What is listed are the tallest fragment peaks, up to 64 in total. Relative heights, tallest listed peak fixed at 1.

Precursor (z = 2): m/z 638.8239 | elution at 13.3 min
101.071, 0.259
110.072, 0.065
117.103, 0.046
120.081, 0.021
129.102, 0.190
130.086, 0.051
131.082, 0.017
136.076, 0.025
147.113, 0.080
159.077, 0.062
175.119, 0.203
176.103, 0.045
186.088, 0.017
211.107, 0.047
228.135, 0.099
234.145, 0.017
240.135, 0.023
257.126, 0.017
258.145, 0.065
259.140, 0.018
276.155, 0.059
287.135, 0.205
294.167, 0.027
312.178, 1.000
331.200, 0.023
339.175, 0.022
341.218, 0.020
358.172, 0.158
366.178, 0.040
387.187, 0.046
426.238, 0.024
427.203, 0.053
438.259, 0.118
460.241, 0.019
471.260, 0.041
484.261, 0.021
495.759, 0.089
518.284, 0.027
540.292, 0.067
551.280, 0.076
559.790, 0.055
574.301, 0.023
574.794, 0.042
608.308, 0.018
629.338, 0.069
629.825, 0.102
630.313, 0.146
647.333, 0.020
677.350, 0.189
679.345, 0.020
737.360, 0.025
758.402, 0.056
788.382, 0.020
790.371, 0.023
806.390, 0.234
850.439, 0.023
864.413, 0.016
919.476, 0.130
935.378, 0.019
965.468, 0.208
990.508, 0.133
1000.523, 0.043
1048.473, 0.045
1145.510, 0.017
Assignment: TGQALEHLDHR (confidence 99%)
PTMs: none
Molecular formula: C53H85N19O18
Calculated monoisotopic mass: 1275.6320 Da
Explained intensity: 72%
Bonds covered: 9 of 10
Measured neutral mass: 1275.633 Da
Residues the ladder does not order: T1-G2
Peak identities: immonium Q (101.071); immonium H (110.072); a2 (131.082); b2 (159.077); y1 (175.119); int(GQ) (186.088); int(GQA) (257.126); a3 (259.140); b3 (287.135); y2-H2O (294.167); y2 (312.178); y5(2+) (339.175); b4 (358.172); int(HLD) (366.178); y3 (427.203); y7(2+) (460.241); b5 (471.260); y8(2+) (495.759); y4 (540.292); y9-NH3(2+) (551.280); y9(2+) (559.790); precursor-H2O(2+) (629.825); precursor-NH3(2+) (630.313); y5 (677.350); b7 (737.360); y6-H2O (788.382); y6 (806.390); b8 (850.439); y7 (919.476); b9 (965.468); y8 (990.508)

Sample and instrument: The biological material was derived from Homo sapiens. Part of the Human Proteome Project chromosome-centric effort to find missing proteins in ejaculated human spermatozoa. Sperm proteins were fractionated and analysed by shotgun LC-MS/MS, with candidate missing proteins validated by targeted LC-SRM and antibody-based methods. Sample details: material: ejaculated spermatozoa. The proteins were cleaved with trypsin. Fragment ions were generated by HCD.